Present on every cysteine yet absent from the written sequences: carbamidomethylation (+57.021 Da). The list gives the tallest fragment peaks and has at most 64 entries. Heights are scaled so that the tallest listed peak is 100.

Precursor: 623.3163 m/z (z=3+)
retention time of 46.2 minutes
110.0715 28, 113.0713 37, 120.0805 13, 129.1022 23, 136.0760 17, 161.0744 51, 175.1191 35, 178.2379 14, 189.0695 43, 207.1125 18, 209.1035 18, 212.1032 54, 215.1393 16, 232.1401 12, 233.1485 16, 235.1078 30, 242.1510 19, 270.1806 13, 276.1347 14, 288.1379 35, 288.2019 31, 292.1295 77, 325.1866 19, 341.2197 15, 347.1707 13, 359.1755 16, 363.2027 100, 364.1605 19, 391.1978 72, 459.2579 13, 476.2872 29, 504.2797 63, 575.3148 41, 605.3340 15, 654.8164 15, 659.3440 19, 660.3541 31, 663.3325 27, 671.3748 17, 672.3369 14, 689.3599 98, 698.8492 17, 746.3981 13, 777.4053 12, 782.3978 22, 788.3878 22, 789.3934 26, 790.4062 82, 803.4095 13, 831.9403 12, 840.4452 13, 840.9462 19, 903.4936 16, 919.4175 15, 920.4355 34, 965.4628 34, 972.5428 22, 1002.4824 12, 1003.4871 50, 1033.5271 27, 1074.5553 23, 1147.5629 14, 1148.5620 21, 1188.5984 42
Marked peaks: 175.1191: y1 +R, 288.2019: y2 +L, 504.2797: y4 +SE, 575.3148: y5 +A, 689.3599: y6 +N, 790.4062: y7 +T, 903.4936: y8 +L, 1074.5553: y10 +GN, 1188.5984: y11 +N, 663.3325: y12²⁺ +H, 698.8492: y13²⁺ +A, 840.4452: y16²⁺ +VAI, 189.0695: b2 +GM, 288.1379: b3 +V, 359.1755: b4 +A, 965.4628: b10, 672.3369: y6-NH3, 654.8164: y12-NH3²⁺, 782.3978: y15-NH3²⁺, 831.9403: y16-NH3²⁺, 161.0744: a2, 209.1035: int(AH), 215.1393: int(LT), 110.0715: immonium H, 840.9462: y16²⁺ M+1
Interpretation: GMVAIAHNGNLTNASELR
Estimated probability: 0.90
Modifications: none | Precursor mass error: -5.3 ppm | Share of listed intensity explained: 45% | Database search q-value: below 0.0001 | Neutral mass: 1866.927 Da | Order not shown by the fragments: G1-M2, G9-N10, S15-E16

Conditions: Sample: Moorella thermoacetica ATCC 39073. Proteomics of the Moorella thermoacetica-CdS photosynthetic biohybrid system, aiming to clarify electron transport, CO2 fixation and energy production. Sample details: strain: ATCC 39073. Protease: trypsin. Tandem mass spectra were obtained on Orbitrap Fusion Lumos by means of HCD fragmentation.